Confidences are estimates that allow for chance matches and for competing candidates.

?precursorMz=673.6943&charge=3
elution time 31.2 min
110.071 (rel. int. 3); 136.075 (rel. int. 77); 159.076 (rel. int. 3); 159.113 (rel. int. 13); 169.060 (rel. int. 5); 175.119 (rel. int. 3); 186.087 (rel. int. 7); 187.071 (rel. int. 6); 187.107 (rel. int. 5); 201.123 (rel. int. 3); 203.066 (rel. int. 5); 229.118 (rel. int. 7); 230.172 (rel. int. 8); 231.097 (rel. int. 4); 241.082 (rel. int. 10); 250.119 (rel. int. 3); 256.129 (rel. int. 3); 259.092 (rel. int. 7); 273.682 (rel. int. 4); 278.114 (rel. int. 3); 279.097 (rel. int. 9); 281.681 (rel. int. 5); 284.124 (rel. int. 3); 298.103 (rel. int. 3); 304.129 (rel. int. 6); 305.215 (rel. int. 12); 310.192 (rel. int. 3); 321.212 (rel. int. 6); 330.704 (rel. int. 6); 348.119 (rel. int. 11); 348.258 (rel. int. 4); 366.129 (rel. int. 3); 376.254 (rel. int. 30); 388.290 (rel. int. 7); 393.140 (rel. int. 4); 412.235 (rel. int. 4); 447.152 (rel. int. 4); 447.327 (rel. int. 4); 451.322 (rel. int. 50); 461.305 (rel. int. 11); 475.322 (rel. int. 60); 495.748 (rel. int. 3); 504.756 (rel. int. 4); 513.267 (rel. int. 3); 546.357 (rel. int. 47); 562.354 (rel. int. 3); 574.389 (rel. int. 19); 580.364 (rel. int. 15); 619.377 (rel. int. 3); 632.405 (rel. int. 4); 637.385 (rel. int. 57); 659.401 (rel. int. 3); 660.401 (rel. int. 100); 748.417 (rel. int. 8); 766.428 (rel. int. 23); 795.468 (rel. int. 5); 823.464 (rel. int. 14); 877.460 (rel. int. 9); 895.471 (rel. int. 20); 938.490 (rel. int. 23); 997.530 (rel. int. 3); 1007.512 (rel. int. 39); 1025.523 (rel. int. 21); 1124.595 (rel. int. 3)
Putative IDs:
1) [+304.2071]-AVANYDSVEEGEK[+304.2071] | 90%
Calculated monoisotopic mass: 2018.0453 Da
Error: +7.8 ppm
Intensity explained: 88%
Cleavages seen: 12 of 12
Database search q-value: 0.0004
Annotation:
451.322  y1
580.364  y2
637.385  y3
766.428  y4
895.471  y5
376.254  b1
475.322  b2
546.357  b3
660.401  b4
823.464  b5
938.490  b6
1025.523  b7
1124.595  b8
562.354  y2-H2O
281.681  y2-H2O 2+
619.377  y3-H2O
310.192  y3-H2O 2+
748.417  y4-H2O
877.460  y5-H2O
1007.512  b7-H2O
348.258  a1
447.327  a2
632.405  a4
795.468  a5
997.530  a7
159.076  int EG-CO
159.113  int SV-CO
169.060  int EG-H2O
186.087  int AN
187.071  int EG
187.107  int SV
201.123  int VE-CO
203.066  int DS
229.118  int VE
231.097  int EE-CO
241.082  int EE-H2O
250.119  int NY-CO
259.092  int EE
278.114  int NY
279.097  int YD
348.119  int YDS-H2O
366.129  int YDS
393.140  int NYD
136.075  Y immonium
305.215  whole tag

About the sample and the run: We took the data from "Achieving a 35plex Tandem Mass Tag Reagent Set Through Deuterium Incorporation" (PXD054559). The sample was sourced from Homo sapiens. Sample conditions: material: cells. The digesting enzyme was trypsin. Precursor fragmentation: HCD.